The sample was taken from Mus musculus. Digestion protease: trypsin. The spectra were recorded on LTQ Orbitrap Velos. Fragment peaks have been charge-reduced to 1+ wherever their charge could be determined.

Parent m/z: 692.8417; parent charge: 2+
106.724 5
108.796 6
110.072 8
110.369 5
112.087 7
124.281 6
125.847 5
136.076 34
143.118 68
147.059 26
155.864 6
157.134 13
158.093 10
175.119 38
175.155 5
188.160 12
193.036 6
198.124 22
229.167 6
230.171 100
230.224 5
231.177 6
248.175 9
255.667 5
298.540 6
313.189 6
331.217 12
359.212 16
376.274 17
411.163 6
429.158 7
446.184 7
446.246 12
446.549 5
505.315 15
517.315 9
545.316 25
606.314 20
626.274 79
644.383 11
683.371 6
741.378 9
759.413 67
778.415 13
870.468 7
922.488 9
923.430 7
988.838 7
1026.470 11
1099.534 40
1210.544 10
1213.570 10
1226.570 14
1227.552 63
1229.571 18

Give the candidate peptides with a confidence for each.
[TMT6plex]-ESVVDYC[Propionamide]NR, 0.99

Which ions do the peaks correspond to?
175.119 y1, 626.274 y4, 1026.470 y8, 359.212 b1, 446.246 b2, 545.316 b3, 644.383 b4, 759.413 b5, 158.093 y1-NH3, 446.184 y3-NH3, 331.217 a1, 517.315 a3, 112.087 immonium R-NH3, 136.076 immonium Y, 230.171 intact tag

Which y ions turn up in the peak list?
y1, y4 and y8.

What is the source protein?
Translocation protein SEC62 (Sec62, Q8BU14), residues 76 to 84.

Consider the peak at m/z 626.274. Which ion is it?
m/z 626.274 is y4: the last 4 residues (YCNR), charge 1+.

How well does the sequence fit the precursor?
Error +2.4 ppm vs. calculated m/z 692.8401.